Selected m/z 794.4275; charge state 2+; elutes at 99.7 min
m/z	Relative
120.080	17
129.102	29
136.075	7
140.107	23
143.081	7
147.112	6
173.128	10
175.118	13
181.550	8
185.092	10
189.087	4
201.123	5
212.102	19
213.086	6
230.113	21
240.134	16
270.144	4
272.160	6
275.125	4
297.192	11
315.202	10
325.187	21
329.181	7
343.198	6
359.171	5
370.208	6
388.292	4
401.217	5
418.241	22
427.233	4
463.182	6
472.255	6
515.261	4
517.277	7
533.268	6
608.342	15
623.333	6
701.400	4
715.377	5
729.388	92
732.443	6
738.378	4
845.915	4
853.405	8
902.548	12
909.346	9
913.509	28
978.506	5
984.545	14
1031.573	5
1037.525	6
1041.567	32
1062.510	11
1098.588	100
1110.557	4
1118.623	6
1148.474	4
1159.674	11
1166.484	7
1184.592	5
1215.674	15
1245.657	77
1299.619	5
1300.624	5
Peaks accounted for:
y1	175.118
y4	418.241
y5	533.268
y7	729.388
y8	913.509
y9	984.545
y10	1041.567
y11	1098.588
y12	1245.657
y12^2	623.333
b2	143.081
b3	230.113
b4	343.198
y4-NH3	401.217
y5-H2O	515.261
b3-H2O	212.102
b4-H2O	325.187
b5-H2O	472.255
a4	315.202
internal-SI-CO	173.128
internal-SI	201.123
internal-ASI	272.160
internal-GGAK(+56.03)	370.208
immonium F	120.080
Candidate: AASIFGGAK(+56.03)PVDTAAR (fairly confident)
Monoisotopic mass: 1586.8417 Da
Precursor mass error: -0.8 ppm
Matched intensity: 63%
Bond coverage: 11 of 15
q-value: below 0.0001
Order taken from the database: P10-V11, T13-A15

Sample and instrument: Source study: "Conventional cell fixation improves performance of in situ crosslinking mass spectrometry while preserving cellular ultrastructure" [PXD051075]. Species listed for the study: Escherichia coli and Homo sapiens. Sample conditions: strain: A549; material: cells; treatment: 4% formaldehyde fixation; dose: 1 mM labeling reagent; time: 30 min labeling; medium: Ham's F-12K with 10% FBS. Digestion of the proteins employed trypsin. Note that the data were acquired on Orbitrap Eclipse with HCD fragmentation.